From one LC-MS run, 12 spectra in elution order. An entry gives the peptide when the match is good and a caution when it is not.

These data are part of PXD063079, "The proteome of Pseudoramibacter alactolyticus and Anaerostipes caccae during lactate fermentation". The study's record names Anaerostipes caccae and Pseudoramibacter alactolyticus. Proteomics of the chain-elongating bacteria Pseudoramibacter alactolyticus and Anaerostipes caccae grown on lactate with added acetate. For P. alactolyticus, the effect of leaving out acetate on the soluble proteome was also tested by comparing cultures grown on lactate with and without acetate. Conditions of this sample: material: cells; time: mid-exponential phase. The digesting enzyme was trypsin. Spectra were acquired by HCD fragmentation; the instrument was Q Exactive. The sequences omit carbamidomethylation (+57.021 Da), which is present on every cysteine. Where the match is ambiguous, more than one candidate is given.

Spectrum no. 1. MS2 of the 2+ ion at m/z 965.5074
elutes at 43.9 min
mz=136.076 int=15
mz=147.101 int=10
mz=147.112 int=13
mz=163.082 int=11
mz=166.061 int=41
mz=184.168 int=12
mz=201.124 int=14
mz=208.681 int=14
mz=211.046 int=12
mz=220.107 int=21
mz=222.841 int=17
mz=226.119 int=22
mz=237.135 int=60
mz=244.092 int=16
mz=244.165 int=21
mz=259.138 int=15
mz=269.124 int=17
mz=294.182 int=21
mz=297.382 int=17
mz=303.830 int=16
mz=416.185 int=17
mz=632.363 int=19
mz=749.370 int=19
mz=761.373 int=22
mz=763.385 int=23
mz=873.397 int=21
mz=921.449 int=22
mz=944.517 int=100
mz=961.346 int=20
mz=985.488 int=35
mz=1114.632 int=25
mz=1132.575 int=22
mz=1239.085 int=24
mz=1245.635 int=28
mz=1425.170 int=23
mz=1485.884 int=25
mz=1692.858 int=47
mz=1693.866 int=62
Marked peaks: y1 +K at 147.112; y2 +F at 294.182; y8 at 944.517; y10 +GL at 1114.632; y15 at 1692.858; b2 +VH at 237.135; b9 at 985.488; int. PGN at 269.124; imm. Y at 136.076; y15 isotope at 1693.866
Candidate sequences: {"VHPGNFYGLPQSPQLFK picked at isotope +1": "90%"}

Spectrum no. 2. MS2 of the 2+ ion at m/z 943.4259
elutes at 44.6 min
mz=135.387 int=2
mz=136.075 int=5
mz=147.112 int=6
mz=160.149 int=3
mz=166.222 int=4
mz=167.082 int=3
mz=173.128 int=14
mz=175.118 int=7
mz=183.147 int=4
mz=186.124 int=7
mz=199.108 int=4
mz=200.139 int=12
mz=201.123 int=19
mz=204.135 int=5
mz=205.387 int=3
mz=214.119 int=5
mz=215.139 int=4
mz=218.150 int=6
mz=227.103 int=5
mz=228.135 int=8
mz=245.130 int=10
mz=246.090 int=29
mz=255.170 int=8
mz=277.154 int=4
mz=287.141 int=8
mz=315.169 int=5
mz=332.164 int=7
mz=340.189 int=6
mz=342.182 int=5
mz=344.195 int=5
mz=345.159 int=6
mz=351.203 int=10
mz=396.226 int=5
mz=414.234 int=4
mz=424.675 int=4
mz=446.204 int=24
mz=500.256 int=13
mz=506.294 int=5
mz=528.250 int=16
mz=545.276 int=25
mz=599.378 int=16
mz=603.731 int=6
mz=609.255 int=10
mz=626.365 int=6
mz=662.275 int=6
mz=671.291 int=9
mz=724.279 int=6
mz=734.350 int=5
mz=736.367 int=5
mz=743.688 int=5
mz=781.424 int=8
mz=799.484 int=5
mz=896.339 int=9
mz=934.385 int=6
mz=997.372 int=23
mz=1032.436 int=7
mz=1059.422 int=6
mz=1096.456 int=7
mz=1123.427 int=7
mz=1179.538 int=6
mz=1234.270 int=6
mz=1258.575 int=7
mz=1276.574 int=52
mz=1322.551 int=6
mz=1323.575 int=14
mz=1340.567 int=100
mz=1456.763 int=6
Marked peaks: y1 +K at 147.112; y2 +A at 218.150; y5 +EM[+15.9949]D at 609.255; y6 +D at 724.279; y8 +GD at 896.339; y9 +T at 997.372; y10 +V at 1096.456; y12 +PF at 1340.567; b2 +SL at 201.123; b3 +M at 332.164; b4 +N at 446.204; b5 +V at 545.276; b12 at 1276.574; y2-H2O at 200.139; y3-H2O at 315.169; y12-H2O at 1322.551; y12-NH3^2 at 662.275; b5-NH3 at 528.250; b12-H2O at 1258.575; a2 at 173.128; int. NV-CO at 186.124; int. NV at 214.119; int. LM at 245.130; int. MN at 246.090; int. VPF at 344.195; int. MNV at 345.159
Candidate sequences: {"SLMNVPFVTGDDEM[+15.9949]DAK picked at isotope +1": "99%"}

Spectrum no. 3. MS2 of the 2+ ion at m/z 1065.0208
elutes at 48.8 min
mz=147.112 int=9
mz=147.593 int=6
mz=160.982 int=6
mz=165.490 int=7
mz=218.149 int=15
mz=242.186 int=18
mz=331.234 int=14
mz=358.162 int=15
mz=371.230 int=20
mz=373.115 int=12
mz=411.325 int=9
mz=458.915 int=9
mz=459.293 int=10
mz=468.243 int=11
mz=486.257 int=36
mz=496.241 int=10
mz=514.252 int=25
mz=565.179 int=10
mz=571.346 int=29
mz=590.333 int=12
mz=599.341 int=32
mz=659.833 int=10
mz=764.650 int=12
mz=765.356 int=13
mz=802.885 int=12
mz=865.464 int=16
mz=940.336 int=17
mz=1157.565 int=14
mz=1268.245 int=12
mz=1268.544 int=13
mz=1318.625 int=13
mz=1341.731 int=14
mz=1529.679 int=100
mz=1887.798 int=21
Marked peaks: y1 +K at 147.112; y2 +A at 218.149; y3 +I at 331.234; y4 +Q at 459.293; y5 +M at 590.333; y7 +QF at 865.464; y9 +YE at 1157.565; y12 +PDC at 1529.679; b2 +LK at 242.186; b3 +E at 371.230; b4 +D at 486.257; b5 +L at 599.341; b4-H2O at 468.243; a5 at 571.346; int. EDL at 358.162; int. PDC at 373.115
Candidate sequences: {"LKEDLPDCYEQFMQIAK picked at isotope +1": "90%"}

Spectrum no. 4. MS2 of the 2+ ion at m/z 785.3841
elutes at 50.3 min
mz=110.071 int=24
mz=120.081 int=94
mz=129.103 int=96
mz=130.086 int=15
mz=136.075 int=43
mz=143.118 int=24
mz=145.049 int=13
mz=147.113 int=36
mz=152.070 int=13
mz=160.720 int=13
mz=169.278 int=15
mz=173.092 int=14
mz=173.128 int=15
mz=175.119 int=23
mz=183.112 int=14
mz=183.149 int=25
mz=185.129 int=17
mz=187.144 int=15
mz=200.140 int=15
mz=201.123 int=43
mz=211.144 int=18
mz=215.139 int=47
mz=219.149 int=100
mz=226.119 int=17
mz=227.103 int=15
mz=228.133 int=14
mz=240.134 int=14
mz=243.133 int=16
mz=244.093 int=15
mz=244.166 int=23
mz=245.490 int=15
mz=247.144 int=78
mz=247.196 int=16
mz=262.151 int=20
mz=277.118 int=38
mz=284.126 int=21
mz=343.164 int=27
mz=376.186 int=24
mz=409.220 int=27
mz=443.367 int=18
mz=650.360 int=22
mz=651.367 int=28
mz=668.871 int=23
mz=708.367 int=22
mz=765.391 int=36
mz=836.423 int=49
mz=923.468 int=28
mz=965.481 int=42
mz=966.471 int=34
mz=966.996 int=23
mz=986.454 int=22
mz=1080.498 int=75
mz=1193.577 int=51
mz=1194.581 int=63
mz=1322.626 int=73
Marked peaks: y1 +R at 175.119; y2 +S at 262.151; y3 +F at 409.220; y5 +QI at 650.360; y6 +D at 765.391; y7 +A at 836.423; y8 +E at 965.481; y9 +D at 1080.498; y10 +L at 1193.577; y11 +E at 1322.626; b2 +VF at 247.144; b3 +E at 376.186; a2 at 219.149; int. EL-CO at 215.139; int. EL at 243.133; int. DQ at 244.093; int. FE at 277.118; imm. F at 120.081; y5 isotope at 651.367; y10 isotope at 1194.581
Candidate sequences: {"VFELDEADQIFSR picked at isotope +1": "99%"}

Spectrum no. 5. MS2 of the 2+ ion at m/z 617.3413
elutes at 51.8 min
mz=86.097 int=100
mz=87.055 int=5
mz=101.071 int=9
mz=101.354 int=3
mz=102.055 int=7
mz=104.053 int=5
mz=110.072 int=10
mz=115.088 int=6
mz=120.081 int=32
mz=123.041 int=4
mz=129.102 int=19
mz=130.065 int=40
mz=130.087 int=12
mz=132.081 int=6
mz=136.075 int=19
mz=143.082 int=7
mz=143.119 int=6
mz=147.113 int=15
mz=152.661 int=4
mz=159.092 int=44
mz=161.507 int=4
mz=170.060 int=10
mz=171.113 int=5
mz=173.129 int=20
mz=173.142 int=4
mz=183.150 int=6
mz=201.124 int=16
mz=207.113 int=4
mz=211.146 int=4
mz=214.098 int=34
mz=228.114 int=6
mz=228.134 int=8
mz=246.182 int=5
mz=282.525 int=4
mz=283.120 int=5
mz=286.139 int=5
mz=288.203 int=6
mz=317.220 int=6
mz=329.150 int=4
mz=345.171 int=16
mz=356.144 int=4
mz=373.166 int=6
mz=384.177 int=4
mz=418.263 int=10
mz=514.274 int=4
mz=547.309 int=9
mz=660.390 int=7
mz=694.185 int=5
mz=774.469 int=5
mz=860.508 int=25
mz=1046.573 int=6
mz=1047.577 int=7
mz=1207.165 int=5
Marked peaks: y1 +K at 147.113; y2 +V at 246.182; y3 +A at 317.220; y4 +T at 418.263; y5 +E at 547.309; y6 +I at 660.390; y8 +SL at 860.508; y9 +W at 1046.573; b2 +WW at 373.166; y1-H2O at 129.102; y1-NH3 at 130.087; a2 at 345.171; int. AV-CO at 143.119; int. AV at 171.113; int. SL-CO at 173.129; int. SL at 201.124; imm. L/I at 86.097; imm. E at 102.055; imm. W at 159.092; y9 isotope at 1047.577
Candidate sequences: {"WWSLIETAVK picked at isotope +1": "99%"}

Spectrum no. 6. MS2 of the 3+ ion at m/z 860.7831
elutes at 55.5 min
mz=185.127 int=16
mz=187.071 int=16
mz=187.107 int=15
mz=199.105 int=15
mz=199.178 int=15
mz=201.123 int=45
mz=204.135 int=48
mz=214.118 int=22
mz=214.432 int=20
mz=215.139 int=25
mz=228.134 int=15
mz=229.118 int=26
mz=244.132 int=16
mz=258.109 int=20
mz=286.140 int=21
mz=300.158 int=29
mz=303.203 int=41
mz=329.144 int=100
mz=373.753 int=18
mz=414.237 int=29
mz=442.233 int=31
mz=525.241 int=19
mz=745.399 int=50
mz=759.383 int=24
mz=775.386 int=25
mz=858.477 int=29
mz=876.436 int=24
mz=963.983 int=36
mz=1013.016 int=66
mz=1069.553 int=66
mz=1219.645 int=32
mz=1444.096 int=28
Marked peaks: y2 +GK at 204.135; y3 +V at 303.203; y7 at 745.399; y8 +I at 858.477; y18^2 at 1013.016; y19^2 +I at 1069.553; b3 +AAA at 214.118; b4 +D at 329.144; b5 +I at 442.233; y2-NH3 at 187.107; a5 at 414.237; int. IA at 185.127; int. AD at 187.071; int. DI-CO at 201.123; int. DI at 229.118; int. AAD at 258.109; int. ADI at 300.158
Candidate sequences: {"AAADIIVDTDHKNVEEIAEEIVGK picked at isotope +1": "90%"}

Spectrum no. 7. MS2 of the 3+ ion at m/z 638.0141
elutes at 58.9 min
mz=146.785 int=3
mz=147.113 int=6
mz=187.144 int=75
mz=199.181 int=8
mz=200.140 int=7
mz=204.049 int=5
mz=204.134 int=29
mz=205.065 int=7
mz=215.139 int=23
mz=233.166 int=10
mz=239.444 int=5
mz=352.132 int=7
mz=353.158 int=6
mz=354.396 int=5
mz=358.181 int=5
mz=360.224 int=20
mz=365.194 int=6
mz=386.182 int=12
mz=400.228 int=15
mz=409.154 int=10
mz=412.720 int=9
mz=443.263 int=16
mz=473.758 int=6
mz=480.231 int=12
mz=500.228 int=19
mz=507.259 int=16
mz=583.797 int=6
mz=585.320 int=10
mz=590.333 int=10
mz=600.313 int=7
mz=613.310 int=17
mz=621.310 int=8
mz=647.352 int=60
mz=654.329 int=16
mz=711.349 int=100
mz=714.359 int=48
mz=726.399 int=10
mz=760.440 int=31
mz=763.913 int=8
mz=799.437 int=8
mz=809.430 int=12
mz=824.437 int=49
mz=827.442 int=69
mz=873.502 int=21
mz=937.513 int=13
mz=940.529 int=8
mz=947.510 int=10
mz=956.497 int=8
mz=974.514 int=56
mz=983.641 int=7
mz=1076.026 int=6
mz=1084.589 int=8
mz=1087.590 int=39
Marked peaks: y1 +K at 147.113; y2 +G at 204.134; y4 +GV at 360.224; y5 +M[+15.9949] at 507.259; y6 +F at 654.329; y7 +G at 711.349; y8 +I at 824.437; y8^2 at 412.720; y9 +L at 937.513; y10 +F at 1084.589; b2 +TL at 215.139; b5 +FTH at 600.313; b6 +N at 714.359; b7 +I at 827.442; b8 +F at 974.514; b9 +L at 1087.590; y5-CH4SO at 443.263; y6-CH4SO at 590.333; y7-CH4SO at 647.352; y8-CH4SO at 760.440; b7-H2O at 809.430; b8-H2O at 956.497; a2 at 187.144; int. M[+15.9949]G at 205.065; int. GFM[+15.9949] at 352.132; int. THN at 353.158; int. HNI at 365.194; int. FTH at 386.182; int. GFM[+15.9949]G at 409.154; int. FTHN at 500.228
Candidate sequences: {"TLFTHNIFLIGFM[+15.9949]GVGK picked at isotope +1": "99%"}

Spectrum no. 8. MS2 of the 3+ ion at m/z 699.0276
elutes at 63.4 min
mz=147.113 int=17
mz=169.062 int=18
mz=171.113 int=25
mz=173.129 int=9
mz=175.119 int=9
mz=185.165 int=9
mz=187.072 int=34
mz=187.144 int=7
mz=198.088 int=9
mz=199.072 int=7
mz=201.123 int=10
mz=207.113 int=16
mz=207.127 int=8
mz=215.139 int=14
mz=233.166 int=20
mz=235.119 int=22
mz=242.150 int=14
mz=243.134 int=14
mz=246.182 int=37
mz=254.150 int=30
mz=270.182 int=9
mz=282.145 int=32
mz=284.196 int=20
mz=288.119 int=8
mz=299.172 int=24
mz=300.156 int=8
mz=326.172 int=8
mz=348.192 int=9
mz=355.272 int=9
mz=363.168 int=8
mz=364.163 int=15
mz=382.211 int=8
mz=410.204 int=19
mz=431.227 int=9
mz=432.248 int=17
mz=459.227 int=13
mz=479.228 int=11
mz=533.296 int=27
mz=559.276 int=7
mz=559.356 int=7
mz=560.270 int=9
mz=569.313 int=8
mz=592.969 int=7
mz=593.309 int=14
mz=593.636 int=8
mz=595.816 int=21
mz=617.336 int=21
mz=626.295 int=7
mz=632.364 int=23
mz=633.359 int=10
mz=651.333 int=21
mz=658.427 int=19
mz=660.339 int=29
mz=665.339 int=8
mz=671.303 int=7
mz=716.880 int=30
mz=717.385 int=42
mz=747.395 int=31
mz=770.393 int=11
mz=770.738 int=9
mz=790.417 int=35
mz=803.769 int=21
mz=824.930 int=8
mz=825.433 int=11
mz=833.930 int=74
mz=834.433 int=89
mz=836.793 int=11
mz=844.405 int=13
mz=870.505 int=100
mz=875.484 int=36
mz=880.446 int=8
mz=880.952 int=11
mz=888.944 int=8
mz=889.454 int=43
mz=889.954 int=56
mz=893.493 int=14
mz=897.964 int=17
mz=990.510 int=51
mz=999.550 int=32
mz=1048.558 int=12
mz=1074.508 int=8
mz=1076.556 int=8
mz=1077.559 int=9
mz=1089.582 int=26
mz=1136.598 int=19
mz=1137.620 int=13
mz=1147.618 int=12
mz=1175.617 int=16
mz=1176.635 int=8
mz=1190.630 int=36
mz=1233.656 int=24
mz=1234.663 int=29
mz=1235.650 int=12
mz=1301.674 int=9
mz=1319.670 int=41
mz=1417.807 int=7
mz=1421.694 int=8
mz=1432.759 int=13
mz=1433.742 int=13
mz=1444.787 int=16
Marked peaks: y1 +K at 147.113; y2 +V at 246.182; y4 +GE at 432.248; y5 +T at 533.296; y6 +V at 632.364; y7 +D at 747.395; y8 +K at 875.484; y9 +D at 990.510; y10 +V at 1089.582; y11 +T at 1190.630; y11^2 at 595.816; y12 +E at 1319.670; y12^2 at 660.339; y13 +I at 1432.759; y13^2 at 716.880; y14^2 +F at 790.417; y15^2 +S at 833.930; y16^2 +Q at 897.964; b2 +EG at 187.072; b3 +L at 300.156; y12-H2O at 1301.674; y12-H2O^2 at 651.333; y15-H2O^2 at 824.930; y16-NH3^2 at 889.454; b2-H2O at 169.062; b3-H2O at 282.145; b4-H2O at 410.204; b12-H2O^2 at 665.339; int. GL at 171.113; int. TV-CO at 173.129; int. TV at 201.123; int. IE-CO at 215.139; int. LQ at 242.150; int. IE at 243.134; int. TGE at 288.119; int. GLQ at 299.172; int. SFI at 348.192; int. QSF at 363.168; y13^2 isotope at 717.385; y15-H2O^2 isotope at 825.433; y15^2 isotope at 834.433; y16-NH3^2 isotope at 889.954
Candidate sequences: {"EGLQSFIETVDKDVTGEVK picked at isotope +1": "99%"}

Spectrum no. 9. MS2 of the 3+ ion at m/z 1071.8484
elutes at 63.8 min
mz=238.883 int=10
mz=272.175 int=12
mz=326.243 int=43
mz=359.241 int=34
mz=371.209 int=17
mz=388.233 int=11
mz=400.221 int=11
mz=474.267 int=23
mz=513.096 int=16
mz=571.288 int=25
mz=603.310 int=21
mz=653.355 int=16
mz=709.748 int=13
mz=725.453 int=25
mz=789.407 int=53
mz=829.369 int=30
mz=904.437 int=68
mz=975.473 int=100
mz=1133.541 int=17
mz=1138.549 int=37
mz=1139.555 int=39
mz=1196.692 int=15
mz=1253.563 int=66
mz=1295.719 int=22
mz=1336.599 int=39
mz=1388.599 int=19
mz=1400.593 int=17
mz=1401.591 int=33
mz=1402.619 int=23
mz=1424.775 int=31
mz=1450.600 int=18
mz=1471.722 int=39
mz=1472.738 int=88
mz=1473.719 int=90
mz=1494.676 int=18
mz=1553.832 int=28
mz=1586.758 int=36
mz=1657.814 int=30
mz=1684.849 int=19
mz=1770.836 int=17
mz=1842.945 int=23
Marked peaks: y3 +AIR at 359.241; y4 +D at 474.267; y5 +E at 603.310; y7 +SV at 789.407; y8 +D at 904.437; y9 +A at 975.473; y10 +Y at 1138.549; y11 +D at 1253.563; y12 +M[+15.9949] at 1400.593; b3 +VIL at 326.243; b7 at 725.453; b11 at 1196.692; b12 +V at 1295.719; b13 +E at 1424.775; b14 +E at 1553.832; b15 +M at 1684.849; y12-CH4SO at 1336.599; int. VTQA at 400.221; int. PKDMV at 571.288; y10 isotope at 1139.555; y12 isotope at 1401.591
Candidate sequences: {"VILVTQAPKDMVEEMQM[+15.9949]DYADSVEDAIR picked at isotope +1": "95%"}

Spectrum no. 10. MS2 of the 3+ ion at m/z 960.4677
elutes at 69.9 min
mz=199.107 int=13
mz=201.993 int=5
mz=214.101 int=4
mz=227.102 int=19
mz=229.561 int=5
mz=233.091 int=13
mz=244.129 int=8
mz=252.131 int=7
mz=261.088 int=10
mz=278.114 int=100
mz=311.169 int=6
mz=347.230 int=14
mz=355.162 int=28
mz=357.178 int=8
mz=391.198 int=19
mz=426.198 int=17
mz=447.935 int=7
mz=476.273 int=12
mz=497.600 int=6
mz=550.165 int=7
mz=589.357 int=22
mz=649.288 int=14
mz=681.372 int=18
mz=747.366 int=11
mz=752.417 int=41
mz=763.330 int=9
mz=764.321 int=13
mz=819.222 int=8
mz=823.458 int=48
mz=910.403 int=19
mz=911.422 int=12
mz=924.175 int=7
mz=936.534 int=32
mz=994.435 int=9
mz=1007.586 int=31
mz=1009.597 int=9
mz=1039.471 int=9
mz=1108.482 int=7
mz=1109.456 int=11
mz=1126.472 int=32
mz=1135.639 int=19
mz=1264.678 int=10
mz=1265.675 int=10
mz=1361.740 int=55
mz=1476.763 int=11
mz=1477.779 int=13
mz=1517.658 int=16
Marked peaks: y3 +TVK at 347.230; y4 +E at 476.273; y5 +L at 589.357; y6 +Y at 752.417; y7 +A at 823.458; y8 +L at 936.534; y9 +A at 1007.586; y10 +Q at 1135.639; y11 +E at 1264.678; y12 +P at 1361.740; y12^2 at 681.372; y13 +D at 1476.763; b2 +YN at 278.114; b3 +I at 391.198; b7 at 747.366; b9 +YE at 1039.471; b2-NH3 at 261.088; int. PT at 199.107; int. PE at 227.102; int. PEQ at 355.162; int. PTAS at 357.178; int. PEQA at 426.198; int. PTASYE at 649.288; y11 isotope at 1265.675; y13 isotope at 1477.779
Candidate sequences: {"YNIPTASYENFTDPEQALAYLETVK picked at isotope +2": "80%", "YNIPTASYEN[+0.9840]FTDPEQALAYLETVK picked at isotope +1": "20%"}

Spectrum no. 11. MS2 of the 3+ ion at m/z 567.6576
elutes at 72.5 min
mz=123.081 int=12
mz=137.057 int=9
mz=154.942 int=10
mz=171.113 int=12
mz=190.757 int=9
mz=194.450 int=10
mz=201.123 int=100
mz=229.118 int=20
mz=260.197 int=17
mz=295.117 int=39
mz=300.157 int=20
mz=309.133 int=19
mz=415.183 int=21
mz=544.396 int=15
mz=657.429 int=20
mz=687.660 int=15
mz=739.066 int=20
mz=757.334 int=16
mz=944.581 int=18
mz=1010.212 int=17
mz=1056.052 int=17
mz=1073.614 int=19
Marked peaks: y2 +LK at 260.197; y6 at 657.429; y9 +SSL at 944.581; y10 +E at 1073.614; b2 +DI at 229.118; b4 +EG at 415.183; a2 at 201.123; int. GL at 171.113; int. IEG at 300.157
Candidate sequences: {"DIEGLVESSLNLGILK picked at isotope +1": "90%"}

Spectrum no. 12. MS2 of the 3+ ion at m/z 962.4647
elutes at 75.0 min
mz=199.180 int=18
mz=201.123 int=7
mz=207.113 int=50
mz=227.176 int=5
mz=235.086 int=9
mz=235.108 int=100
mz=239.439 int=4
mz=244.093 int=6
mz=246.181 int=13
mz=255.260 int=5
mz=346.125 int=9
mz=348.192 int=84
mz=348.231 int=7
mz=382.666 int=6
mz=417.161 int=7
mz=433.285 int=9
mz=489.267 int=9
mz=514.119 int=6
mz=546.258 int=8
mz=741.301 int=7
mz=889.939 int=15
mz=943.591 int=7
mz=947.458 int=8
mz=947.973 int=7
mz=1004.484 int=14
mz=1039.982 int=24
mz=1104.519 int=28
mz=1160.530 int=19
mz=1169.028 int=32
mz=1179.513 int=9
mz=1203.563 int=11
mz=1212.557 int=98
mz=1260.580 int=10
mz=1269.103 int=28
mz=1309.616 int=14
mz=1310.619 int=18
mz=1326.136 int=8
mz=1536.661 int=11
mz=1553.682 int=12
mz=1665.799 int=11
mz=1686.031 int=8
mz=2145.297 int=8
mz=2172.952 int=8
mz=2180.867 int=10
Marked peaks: y2 +VK at 246.181; y4 +NE at 489.267; y10 at 1309.616; y13 +LQD at 1665.799; y14^2 +L at 889.939; y15^2 +D at 947.458; y16^2 +N at 1004.484; y17^2 +A at 1039.982; y18^2 +E at 1104.519; y19^2 +E at 1169.028; y20^2 +S at 1212.557; y21^2 +I at 1269.103; b2 +AY at 235.108; b3 +L at 348.192; y19-NH3^2 at 1160.530; y20-H2O^2 at 1203.563; y21-NH3^2 at 1260.580; a2 at 207.113; int. LI-CO at 199.180; int. IS at 201.123; int. LI at 227.176; int. QD at 244.093; int. SEE at 346.125; int. SEEA at 417.161; y10 isotope at 1310.619
Candidate sequences: {"AYLISEEANDLLQDVREFCENEVK picked at isotope +1": "99%"}